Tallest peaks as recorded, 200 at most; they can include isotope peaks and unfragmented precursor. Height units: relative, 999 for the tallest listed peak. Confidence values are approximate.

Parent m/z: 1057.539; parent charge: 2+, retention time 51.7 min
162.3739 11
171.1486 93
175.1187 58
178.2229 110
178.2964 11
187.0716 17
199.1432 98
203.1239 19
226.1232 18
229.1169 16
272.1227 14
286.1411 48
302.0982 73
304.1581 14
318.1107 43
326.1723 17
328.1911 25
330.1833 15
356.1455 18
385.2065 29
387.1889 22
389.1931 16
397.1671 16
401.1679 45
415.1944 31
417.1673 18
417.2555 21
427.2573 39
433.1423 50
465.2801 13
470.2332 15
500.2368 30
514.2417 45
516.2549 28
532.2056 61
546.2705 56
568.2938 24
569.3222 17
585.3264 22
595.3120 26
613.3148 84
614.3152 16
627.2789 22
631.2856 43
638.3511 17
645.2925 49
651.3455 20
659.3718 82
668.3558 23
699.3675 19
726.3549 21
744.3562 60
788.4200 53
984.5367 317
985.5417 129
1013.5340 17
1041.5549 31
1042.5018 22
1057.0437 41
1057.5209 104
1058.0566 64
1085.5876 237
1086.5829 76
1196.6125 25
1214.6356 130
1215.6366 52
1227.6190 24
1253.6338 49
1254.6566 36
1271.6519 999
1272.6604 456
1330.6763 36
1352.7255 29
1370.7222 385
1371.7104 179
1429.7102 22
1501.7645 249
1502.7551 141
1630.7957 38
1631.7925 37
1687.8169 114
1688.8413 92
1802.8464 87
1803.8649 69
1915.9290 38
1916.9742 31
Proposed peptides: no peptide assigned
Precursor neutral mass: 2113.063 Da

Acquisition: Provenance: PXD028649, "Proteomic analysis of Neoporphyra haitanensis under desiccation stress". organism=Pyropia haitanensis. Digestion of the proteins employed trypsin. These are HCD spectra acquired on Orbitrap Fusion Lumos.